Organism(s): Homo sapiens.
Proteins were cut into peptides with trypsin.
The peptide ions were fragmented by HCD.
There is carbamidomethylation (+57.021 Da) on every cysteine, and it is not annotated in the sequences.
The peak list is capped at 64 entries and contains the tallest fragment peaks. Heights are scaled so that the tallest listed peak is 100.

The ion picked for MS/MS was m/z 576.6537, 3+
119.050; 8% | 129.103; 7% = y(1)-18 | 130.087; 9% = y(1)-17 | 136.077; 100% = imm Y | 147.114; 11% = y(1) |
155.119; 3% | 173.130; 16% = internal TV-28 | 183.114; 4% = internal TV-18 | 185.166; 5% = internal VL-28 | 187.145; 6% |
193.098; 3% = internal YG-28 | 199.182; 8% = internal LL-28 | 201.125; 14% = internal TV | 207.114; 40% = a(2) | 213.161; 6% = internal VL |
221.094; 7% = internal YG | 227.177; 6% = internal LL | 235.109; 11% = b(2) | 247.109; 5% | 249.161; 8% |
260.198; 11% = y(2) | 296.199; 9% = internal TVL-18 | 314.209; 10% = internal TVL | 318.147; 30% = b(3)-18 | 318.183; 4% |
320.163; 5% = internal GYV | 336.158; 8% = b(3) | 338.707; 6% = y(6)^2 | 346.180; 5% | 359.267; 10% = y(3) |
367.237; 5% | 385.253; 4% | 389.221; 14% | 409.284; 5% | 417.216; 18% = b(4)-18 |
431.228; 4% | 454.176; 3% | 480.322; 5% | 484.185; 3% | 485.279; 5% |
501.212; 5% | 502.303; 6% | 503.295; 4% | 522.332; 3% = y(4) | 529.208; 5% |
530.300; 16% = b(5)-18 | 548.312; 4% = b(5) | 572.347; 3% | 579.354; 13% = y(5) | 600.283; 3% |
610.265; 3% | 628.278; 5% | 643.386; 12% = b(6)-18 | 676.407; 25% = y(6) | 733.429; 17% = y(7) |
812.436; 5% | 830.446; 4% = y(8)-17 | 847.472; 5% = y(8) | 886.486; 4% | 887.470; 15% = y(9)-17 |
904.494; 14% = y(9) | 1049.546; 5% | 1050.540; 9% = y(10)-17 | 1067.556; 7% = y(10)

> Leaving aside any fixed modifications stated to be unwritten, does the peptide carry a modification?
None.

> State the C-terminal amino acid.
K (lysine).

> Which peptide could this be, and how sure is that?
1. AYTVLLYGNGPGYVLK, probability 99%

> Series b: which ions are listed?
b2, b3 and b5.